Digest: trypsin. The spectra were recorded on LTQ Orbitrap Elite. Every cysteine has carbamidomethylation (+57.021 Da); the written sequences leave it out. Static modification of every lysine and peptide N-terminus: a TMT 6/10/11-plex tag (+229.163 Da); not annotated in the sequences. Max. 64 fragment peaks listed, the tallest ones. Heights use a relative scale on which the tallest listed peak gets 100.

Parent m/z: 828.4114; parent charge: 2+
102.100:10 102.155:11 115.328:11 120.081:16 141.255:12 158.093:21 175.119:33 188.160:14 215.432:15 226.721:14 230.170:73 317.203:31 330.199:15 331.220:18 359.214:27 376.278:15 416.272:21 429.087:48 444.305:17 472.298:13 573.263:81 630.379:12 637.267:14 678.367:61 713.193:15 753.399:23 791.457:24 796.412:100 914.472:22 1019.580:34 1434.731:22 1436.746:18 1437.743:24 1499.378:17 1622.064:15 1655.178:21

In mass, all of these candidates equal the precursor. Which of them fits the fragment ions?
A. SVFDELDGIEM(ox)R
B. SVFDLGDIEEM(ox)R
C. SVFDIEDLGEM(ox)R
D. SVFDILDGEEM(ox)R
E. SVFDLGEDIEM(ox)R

D

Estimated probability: 99%
Peak identities: 120.081 -> imm F; 158.093 -> y1-NH3; 175.119 -> y1; 230.170 -> whole tag; 317.203 -> b1; 416.272 -> b2; 573.263 -> y5-CH4SO; 637.267 -> y5; 678.367 -> b4; 791.457 -> b5; 796.412 -> precursor-CH4SO++; 1019.580 -> b7